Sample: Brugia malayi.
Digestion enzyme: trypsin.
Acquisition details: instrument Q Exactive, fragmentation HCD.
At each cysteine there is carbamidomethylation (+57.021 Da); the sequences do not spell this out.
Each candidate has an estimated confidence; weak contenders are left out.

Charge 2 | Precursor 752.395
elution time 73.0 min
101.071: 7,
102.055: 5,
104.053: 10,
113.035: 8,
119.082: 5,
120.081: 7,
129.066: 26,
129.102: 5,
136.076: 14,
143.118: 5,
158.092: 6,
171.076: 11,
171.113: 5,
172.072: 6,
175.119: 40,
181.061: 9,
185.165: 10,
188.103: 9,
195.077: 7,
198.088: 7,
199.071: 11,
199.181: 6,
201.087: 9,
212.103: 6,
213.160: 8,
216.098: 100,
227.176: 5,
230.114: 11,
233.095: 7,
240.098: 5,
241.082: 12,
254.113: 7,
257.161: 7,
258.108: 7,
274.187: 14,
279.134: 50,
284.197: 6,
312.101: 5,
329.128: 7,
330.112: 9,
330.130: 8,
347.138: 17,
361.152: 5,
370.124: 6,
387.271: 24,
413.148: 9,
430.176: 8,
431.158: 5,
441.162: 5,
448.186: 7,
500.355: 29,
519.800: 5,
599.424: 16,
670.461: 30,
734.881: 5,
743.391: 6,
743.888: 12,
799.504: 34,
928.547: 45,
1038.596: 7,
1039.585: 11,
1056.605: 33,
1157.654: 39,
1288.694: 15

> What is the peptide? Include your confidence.
TNMTQEEAVLLVR, confident

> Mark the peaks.
216.098	b2
928.547	y8
175.119	y1
1157.654	y10
799.504	y7
1056.605	y9
670.461	y6
500.355	y4
387.271	y3
347.138	b3
599.424	y5
1288.694	y11
274.187	y2
743.888	parent-17(2+)
199.071	b2-17
1039.585	y9-17
230.114	int TQ
185.165	int VL-28
104.053	imm(M)
330.112	b3-17
201.087	int EA
188.103	a2
330.130	int EEA
213.160	int VL
430.176	b4-18
257.161	y2-17
448.186	b4
329.128	b3-18
198.088	b2-18
233.095	int MT
1038.596	y9-18
101.071	imm(Q)
258.108	int QE
158.092	y1-17
743.391	parent-18(2+)
284.197	int AVL
199.181	int LL-28
212.103	int TQ-18
102.055	imm(E)
431.158	b4-17
227.176	int LL
519.800	y9-18(2+)
240.098	int QE-18
361.152	int MTQ
143.118	int AV-28
171.113	int AV

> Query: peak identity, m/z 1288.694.
m/z: 1288.694 | Ion: y11 | Description: the last 11 residues (MTQEEAVLLVR), charge 1+

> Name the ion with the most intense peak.
The ion b2 gives the peak at m/z 216.098; it corresponds to the first 2 residues (TN), charge 1+.

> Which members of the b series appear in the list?
b2, b3 and b4.

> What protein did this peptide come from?
proteasome endopeptidase complex (Bma-pbs-2, A0A1P6BL19), residues 186 to 198.